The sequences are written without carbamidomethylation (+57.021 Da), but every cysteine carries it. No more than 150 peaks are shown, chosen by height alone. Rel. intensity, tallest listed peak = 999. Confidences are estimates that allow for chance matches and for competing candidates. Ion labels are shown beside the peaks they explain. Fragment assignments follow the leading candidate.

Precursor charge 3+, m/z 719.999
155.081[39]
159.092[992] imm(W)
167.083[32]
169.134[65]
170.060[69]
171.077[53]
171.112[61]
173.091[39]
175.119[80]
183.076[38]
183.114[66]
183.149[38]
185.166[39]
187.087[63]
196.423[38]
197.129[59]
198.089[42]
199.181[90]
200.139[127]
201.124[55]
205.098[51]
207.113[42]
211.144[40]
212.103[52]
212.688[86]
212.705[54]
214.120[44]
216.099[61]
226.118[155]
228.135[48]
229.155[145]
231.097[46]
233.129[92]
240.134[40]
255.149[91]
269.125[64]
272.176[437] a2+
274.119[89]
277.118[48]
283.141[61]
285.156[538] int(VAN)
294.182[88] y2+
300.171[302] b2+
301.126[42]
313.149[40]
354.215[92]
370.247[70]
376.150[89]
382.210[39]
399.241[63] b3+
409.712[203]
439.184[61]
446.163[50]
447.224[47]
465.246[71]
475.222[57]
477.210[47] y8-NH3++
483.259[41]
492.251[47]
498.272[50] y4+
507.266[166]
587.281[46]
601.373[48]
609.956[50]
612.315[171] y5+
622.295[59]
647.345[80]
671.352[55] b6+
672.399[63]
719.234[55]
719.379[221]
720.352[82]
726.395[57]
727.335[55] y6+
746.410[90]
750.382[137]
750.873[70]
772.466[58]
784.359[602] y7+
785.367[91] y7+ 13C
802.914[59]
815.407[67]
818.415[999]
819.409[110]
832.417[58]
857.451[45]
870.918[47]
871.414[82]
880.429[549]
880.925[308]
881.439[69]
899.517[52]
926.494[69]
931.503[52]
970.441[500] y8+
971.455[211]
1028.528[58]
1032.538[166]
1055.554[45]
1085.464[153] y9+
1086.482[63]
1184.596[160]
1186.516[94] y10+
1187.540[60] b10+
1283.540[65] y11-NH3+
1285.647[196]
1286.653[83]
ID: WLVANSWNTDWGDNGFFK isolated at M+1
Confidence in the match: strong, 90%
PTMs: none | Formula: C102H133N25O28 | Calculated monoisotopic mass: 2155.9752 Da | Protein: Cathepsin B (CTSB, P07858) | Location: 294-311 | Neutral mass: 2156.975 Da (M+1 peak) | Order not shown by the fragments: W1-L2, A4-S6, W7-N8, G15-F16, F17-K18

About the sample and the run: The sample material stems from Homo sapiens. Sample details: material: lung tissue; clinical group: lung adenocarcinoma tumor; method: nanoLC-MS/MS, Q Exactive Plus, data-dependent, label-free. The fragmentation method was HCD.